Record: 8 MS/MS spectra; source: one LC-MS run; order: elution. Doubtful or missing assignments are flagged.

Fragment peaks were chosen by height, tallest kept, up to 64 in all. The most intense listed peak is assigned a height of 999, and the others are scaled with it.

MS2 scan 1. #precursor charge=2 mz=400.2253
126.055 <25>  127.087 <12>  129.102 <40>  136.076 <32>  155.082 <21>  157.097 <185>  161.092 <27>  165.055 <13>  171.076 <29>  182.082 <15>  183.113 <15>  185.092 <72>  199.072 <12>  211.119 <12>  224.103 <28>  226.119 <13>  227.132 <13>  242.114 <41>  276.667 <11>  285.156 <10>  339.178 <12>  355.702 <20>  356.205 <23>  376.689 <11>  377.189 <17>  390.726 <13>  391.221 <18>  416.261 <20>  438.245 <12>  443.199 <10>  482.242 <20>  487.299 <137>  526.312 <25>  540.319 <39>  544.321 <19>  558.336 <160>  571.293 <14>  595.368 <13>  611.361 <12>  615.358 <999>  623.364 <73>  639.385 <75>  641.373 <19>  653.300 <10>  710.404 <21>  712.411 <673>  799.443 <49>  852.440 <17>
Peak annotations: y2 at 161.092, y5 at 487.299, y6 at 615.358, y7 at 712.411, b2 at 185.092, b7++ at 355.702, a2 at 157.097, a3 at 285.156, parent-H2O++ at 391.221, parent at 799.443, int PQ at 226.119, int PQRVAA at 623.364
Peptide call: SPQRVAAA (confidence 90%)
Modifications: none
Elemental formula: C33H58N12O11
Monoisotopic mass: 798.4348 Da
Explained intensity: 72%
Organism: Homo sapiens

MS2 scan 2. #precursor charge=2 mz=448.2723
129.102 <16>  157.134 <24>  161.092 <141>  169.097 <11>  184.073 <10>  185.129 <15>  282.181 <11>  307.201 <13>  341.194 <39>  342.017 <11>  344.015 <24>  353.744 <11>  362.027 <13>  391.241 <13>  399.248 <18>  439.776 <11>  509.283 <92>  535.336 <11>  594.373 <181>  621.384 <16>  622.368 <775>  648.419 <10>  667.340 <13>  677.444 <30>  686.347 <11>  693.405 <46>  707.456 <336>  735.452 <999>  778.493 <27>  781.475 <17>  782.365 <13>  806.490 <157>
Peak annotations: y2 at 161.092, b3 at 341.194, b5 at 509.283, b6 at 622.368, b7 at 735.452, b8 at 806.490, a6 at 594.373, a7 at 707.456, a8 at 778.493, int LA-CO at 157.134, int AP at 169.097, int LA at 185.129, int APL at 282.181
Peptide call: (+42.01)-ARAAPLLAA (confidence 95%)
Modifications: acetylation on the N-terminus
Elemental formula: C40H70N12O11
Monoisotopic mass: 894.5287 Da
Explained intensity: 90%
Organism: Homo sapiens

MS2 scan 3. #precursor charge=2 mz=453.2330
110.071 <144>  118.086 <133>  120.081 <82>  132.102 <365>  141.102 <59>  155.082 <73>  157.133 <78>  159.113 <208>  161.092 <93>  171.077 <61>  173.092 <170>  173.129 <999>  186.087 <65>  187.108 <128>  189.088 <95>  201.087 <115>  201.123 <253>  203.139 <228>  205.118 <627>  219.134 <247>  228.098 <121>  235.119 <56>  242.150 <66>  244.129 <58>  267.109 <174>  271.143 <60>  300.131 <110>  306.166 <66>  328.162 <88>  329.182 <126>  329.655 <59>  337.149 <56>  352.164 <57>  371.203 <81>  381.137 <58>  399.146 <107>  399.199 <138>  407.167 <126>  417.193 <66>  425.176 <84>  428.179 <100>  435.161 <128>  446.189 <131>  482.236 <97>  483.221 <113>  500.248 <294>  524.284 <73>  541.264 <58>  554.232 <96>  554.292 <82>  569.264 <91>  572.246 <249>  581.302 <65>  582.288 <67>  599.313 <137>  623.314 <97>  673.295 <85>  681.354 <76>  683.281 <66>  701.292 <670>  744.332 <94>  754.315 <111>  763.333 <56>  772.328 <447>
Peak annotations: y1 at 132.102, y2 at 219.134, b2 at 201.087, b5 at 446.189, y2-H2O at 201.123, y3-H2O at 329.182, b5-H2O at 428.179, b6-H2O at 541.264, a2 at 173.092
Peptide call: AESSAIQSI (confidence 85%); or none of these (confidence 15%)
Modifications: none
Elemental formula: C37H64N10O16
Monoisotopic mass: 904.4502 Da
Explained intensity: 17%
Organism: Homo sapiens

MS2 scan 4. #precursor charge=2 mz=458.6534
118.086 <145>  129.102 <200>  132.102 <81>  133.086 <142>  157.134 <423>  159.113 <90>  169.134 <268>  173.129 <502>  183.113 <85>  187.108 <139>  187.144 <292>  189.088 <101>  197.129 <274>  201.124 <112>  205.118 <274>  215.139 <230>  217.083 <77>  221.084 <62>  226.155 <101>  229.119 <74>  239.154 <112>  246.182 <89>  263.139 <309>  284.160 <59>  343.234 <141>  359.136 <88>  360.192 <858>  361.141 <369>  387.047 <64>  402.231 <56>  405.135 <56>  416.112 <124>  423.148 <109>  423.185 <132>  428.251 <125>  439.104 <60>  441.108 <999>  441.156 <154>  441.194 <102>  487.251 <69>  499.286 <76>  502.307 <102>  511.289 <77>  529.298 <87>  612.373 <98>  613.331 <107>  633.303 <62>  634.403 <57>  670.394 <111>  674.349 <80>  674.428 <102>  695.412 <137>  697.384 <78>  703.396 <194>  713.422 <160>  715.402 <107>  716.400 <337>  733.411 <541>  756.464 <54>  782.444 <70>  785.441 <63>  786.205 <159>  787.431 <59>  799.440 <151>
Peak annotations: no ion series assigned
Peptide call: not identified

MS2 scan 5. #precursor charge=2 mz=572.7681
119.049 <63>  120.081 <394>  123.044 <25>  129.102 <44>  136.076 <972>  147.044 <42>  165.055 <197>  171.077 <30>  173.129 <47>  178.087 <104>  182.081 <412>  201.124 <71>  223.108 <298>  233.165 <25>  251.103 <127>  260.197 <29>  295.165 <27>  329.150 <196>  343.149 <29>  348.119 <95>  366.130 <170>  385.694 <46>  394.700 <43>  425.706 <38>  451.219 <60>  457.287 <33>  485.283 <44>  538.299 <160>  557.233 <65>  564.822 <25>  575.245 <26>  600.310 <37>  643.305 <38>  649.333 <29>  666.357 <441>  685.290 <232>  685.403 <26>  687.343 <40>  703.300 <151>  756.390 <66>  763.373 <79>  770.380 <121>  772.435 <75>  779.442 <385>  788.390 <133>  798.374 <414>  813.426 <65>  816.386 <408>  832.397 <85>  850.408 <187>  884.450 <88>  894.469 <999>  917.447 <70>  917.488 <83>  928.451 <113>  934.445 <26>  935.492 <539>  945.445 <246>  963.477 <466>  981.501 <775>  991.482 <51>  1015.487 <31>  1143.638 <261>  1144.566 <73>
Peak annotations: y1 at 182.081, y2 at 329.150, y6 at 813.426, y7 at 928.451, y8 at 1015.487, b5 at 575.245, b6 at 703.300, b7 at 816.386, b5-H2O at 557.233, b6-H2O at 685.290, b6-H2O++ at 343.149, b7-H2O at 798.374, b8-H2O at 945.445, a7 at 788.390, int SRQI at 485.283, imm F at 120.081, imm Y at 136.076
Peptide call: ESDSRQIFY (confidence 99%)
Modifications: none
Elemental formula: C50H73N13O18
Monoisotopic mass: 1143.5197 Da
Explained intensity: 37%
Organism: Homo sapiens
Probable co-eluting peptide: YSDIQRSLY/2 at m/z 572.79, with b2 at 251.103, y2 at 295.165, b3 at 366.130, y4 at 538.299, y5 at 666.357, b6 at 763.373, y6 at 779.442, b7 at 850.408, y7 at 894.469, y8 at 981.501

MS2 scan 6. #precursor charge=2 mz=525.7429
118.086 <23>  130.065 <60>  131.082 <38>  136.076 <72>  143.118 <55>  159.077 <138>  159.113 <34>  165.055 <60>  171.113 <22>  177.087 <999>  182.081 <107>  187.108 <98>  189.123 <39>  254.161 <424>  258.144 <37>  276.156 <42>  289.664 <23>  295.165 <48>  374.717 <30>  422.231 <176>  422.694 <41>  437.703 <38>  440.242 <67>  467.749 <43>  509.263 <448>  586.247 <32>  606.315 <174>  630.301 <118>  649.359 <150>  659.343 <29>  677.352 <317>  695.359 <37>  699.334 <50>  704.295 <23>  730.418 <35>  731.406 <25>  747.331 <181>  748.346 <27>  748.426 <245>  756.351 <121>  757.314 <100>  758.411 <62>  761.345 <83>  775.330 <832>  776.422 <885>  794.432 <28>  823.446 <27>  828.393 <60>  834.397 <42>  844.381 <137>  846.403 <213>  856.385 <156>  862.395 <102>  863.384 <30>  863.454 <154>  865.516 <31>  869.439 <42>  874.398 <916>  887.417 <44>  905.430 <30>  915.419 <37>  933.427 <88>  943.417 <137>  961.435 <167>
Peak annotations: no ion series assigned
Peptide call: unassigned

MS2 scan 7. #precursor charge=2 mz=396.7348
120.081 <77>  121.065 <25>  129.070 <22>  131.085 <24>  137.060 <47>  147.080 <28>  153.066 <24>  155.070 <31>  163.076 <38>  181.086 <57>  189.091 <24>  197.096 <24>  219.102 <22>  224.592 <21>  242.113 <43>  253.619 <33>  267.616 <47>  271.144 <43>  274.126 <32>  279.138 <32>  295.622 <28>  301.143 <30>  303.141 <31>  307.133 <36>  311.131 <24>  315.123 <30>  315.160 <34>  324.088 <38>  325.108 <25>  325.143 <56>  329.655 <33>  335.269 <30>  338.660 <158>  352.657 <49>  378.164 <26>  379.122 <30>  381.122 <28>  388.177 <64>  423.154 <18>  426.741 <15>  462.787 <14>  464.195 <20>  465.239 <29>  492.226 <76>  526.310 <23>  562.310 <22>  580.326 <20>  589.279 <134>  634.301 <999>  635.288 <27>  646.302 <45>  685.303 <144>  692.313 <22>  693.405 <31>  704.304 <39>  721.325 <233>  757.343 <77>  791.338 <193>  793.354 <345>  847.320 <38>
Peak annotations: no ion series assigned
Peptide call: unidentified

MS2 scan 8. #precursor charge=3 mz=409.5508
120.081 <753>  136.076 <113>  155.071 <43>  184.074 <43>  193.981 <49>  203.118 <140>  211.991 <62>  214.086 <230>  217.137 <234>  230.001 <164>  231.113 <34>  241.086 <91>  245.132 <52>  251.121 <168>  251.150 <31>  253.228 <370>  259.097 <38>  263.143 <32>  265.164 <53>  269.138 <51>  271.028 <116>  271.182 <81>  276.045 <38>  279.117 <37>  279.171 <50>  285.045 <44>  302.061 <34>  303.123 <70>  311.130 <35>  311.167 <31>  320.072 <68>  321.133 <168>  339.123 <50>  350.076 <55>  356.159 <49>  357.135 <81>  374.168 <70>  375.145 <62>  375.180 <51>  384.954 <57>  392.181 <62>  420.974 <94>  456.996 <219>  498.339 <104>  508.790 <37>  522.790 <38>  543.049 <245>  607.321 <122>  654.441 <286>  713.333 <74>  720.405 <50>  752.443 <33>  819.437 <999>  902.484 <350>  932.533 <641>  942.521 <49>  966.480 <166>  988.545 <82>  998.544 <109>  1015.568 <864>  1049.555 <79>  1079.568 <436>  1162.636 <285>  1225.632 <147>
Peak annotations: no ion series assigned
Peptide call: not identified

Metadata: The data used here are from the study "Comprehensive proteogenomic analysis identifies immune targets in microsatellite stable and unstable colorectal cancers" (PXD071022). The sample was sourced from Homo sapiens. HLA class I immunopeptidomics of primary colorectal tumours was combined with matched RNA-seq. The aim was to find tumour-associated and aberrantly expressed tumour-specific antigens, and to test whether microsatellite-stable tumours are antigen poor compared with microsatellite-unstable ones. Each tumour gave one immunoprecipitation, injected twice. Recorded for this sample: material: primary tumor tissue (large intestine); clinical group: mucinous adenocarcinoma; extract: HLA class I peptides (W6/32 immunoprecipitation). The spectra come from peptides that were not subjected to protease digestion. The instrument in this experiment was Orbitrap Ascend.